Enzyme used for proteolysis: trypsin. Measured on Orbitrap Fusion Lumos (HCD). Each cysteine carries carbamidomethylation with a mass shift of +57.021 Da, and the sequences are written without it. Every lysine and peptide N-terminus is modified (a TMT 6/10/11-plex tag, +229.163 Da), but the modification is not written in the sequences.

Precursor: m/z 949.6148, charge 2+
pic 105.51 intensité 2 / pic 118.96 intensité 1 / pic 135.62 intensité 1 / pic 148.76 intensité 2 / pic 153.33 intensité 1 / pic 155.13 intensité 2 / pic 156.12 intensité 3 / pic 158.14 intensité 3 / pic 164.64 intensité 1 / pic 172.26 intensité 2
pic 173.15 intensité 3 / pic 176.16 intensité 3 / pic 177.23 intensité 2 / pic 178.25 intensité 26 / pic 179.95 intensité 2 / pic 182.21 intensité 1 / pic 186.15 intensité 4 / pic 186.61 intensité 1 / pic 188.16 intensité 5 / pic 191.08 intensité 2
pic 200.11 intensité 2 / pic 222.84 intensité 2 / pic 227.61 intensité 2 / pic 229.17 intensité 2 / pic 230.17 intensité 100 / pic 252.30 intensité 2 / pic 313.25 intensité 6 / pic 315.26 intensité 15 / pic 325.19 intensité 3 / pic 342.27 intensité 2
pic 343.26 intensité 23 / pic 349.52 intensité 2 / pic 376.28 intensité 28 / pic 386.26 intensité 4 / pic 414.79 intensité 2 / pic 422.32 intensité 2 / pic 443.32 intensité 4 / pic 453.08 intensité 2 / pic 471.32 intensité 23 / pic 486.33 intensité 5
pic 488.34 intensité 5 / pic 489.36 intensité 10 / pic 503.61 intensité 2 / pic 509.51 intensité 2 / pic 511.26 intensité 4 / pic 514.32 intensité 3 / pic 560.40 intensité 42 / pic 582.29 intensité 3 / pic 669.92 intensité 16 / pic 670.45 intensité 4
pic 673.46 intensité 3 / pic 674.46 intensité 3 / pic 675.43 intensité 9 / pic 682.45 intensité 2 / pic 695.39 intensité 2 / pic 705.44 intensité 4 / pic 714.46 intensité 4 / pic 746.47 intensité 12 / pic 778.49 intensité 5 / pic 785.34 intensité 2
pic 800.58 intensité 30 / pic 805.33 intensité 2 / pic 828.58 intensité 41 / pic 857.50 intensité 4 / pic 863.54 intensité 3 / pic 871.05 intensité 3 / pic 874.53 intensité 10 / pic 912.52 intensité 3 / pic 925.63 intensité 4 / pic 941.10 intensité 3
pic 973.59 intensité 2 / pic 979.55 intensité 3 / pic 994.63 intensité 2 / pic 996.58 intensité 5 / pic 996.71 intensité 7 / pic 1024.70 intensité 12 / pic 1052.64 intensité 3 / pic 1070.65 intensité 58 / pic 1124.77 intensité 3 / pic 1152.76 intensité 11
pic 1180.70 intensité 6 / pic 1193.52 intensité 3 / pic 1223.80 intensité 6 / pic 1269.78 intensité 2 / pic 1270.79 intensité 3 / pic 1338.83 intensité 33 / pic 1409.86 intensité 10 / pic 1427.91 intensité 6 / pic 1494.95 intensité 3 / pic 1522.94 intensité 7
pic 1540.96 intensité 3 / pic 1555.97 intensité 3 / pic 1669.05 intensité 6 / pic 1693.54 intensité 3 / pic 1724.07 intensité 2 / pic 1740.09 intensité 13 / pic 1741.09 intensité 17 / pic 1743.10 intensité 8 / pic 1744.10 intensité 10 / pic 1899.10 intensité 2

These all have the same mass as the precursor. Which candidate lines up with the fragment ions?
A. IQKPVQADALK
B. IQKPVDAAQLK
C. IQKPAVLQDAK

The answer is A. Counting the matched b and y ions gives 24 for A, 17 for B and 12 for C.

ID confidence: 0.99
Matched peaks:
- y1, 376.28
- y2, 489.36
- y3, 560.40
- y4, 675.43
- y5, 746.47
- y6, 874.53
- y7, 973.59
- y8, 1070.65
- y9, 1427.91
- y9^2, 714.46
- y10, 1555.97
- y10^2, 778.49
- b1, 343.26
- b2, 471.32
- b3, 828.58
- b4, 925.63
- b5, 1024.70
- b6, 1152.76
- b7, 1223.80
- b8, 1338.83
- b8^2, 669.92
- b9, 1409.86
- b9^2, 705.44
- b10, 1522.94
- y6-NH3, 857.50
- y8-H2O, 1052.64
- a1, 315.26
- a2, 443.32
- a3, 800.58
- a5, 996.71
- a6, 1124.77
- a10, 1494.95
- precursor-NH3^2, 941.10
- internal QA, 200.11
- internal PVQ, 325.19
- internal QK, 486.33
- internal PVQAD, 511.26
- internal PVQADA, 582.29
- internal QKPV, 682.45
- tag ion, 230.17